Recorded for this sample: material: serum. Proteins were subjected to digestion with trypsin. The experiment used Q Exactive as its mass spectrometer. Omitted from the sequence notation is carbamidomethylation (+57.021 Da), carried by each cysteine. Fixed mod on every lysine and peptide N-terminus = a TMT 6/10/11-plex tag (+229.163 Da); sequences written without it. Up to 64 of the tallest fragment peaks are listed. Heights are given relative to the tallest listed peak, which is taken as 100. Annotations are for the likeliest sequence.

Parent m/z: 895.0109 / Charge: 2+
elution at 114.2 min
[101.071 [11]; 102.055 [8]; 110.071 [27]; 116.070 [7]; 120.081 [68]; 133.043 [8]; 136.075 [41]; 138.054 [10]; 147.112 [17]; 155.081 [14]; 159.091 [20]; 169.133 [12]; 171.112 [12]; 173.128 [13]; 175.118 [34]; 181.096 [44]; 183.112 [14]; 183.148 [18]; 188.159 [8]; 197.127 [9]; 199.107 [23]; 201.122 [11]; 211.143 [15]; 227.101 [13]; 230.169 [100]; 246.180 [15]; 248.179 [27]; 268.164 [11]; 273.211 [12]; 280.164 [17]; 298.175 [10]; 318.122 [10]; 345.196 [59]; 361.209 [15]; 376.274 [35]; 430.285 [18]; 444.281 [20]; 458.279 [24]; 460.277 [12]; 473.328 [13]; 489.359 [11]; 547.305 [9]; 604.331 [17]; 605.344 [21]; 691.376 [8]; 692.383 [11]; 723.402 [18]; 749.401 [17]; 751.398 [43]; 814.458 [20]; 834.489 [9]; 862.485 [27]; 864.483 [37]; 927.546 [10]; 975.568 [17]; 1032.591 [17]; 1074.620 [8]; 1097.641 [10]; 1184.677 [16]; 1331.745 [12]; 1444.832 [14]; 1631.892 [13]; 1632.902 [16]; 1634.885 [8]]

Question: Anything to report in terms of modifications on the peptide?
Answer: No modifications to list.

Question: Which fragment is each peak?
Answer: 175.118 y1 | 547.305 y4 | 814.458 y7 | 927.546 y8 | 1097.641 y10 | 1184.677 y11 | 1331.745 y12 | 1444.832 y13 | 345.196 b1 | 458.279 b2 | 605.344 b3 | 692.383 b4 | 749.401 b5 | 862.485 b6 | 975.568 b7 | 1032.591 b8 | 318.122 y2-NH3 | 430.285 a2 | 834.489 a6 | 268.164 int(IGP) | 120.081 imm. F | 133.043 imm. C(cam) | 230.169 whole tag

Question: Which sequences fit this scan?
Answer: DLFSGLIGPLIVCR - strong

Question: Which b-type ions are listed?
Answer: b1, b2, b3, b4, b5, b6, b7 and b8.